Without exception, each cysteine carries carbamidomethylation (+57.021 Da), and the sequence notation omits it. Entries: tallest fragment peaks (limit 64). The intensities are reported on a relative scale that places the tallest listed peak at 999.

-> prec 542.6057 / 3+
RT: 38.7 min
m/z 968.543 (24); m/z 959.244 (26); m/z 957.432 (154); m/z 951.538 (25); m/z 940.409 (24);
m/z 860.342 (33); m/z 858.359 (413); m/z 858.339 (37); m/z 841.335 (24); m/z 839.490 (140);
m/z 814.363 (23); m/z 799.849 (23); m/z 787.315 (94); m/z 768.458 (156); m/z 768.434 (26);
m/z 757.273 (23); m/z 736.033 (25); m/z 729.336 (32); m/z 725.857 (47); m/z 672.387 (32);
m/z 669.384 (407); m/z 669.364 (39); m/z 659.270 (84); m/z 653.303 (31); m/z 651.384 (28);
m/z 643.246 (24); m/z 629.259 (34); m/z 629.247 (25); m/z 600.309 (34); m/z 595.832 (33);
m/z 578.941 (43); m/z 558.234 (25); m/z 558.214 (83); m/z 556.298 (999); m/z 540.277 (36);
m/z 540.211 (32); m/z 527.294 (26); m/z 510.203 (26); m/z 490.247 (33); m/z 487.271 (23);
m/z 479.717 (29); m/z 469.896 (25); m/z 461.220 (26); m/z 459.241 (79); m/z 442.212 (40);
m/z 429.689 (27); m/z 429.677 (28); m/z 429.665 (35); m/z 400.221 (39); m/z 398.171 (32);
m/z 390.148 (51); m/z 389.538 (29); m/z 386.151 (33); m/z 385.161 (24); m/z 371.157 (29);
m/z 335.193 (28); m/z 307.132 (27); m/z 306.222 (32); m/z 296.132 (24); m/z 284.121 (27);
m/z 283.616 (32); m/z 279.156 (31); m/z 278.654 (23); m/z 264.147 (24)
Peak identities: 459.241 (y3 +HFR), 556.298 (y4 +P), 278.654 (y4^2+), 669.384 (y5 +L), 335.193 (y5^2+), 768.458 (y6 +V), 839.490 (y7 +A), 296.132 (b3 +GTH), 558.214 (b5 +MM), 659.270 (b6 +T), 787.315 (b7 +Q), 858.359 (b8 +A), 429.689 (b8^2+), 957.432 (b9 +V), 442.212 (y3-NH3), 725.857 (y12-NH3^2+), 540.211 (b5-H2O), 385.161 (b7-H2O^2+), 841.335 (b8-NH3), 940.409 (b9-NH3), 400.221 (int TQAV)
Top hit: GTHMMTQAVLPHFR (confidence 0.99)
Mods: none | Elemental formula: C71H112N22O18S2 | Precursor mass error: -0.8 ppm | Cleavages seen: 8 of 13 | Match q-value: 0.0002 | Protein match: L-rhamnose 1-dehydrogenase (NADP(+)) (NEF87_001312, A0ABY6HQ62) | Taxon: Candidatus Lokiarchaeum | Stretches of unproven order: G1-H3, H12-R14

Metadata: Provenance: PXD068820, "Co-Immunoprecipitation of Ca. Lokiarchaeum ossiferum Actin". In terms of species, the sample is from Candidatus Lokiarchaeum ossiferum. Experimental condition: material: formaldehyde-crosslinked cell lysate; treatment: anti-Lokiactin antibody pull-down; extract: immunoprecipitation, on-bead digest. The digestion used trypsin. Spectra from timsTOF HT.